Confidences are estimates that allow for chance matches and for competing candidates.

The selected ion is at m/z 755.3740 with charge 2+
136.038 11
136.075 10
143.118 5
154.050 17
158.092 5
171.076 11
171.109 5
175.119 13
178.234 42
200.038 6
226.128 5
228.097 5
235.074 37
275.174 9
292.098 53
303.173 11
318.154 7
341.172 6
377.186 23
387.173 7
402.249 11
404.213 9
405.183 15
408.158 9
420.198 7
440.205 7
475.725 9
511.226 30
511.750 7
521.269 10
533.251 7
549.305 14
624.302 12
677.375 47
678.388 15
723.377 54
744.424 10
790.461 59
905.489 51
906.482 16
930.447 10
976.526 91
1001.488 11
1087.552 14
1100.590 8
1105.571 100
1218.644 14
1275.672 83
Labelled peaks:
- y1, 175.119
- y4, 402.249
- y7, 677.375
- y8, 790.461
- y9, 905.489
- y10, 976.526
- y11, 1105.571
- y12, 1218.644
- y13, 1275.672
- b2, 235.074
- b3, 292.098
- b4, 405.183
- y1-NH3, 158.092
- y11-H2O, 1087.552
- b2-CH4SO, 171.076
- b3-CH4SO, 228.097
- b4-H2O, 387.173
- a4, 377.186
- prec-CH4SO^2, 723.377
Top candidate: SM(+15.99)GLEADLGAFGGIR
Probability correct: 99%
Formula: C64H104N18O22S
Theoretical neutral mass: 1508.7293 Da
Intensity explained: 68%
Observed mass: 1508.733 Da

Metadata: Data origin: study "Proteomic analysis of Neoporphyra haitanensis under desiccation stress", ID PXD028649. The sample analysed here came from Pyropia haitanensis. Experimental condition: material: thalli; treatment: hydrated (control). Proteolysis was carried out with trypsin. Fragmentation: HCD; instrument: Orbitrap Fusion Lumos.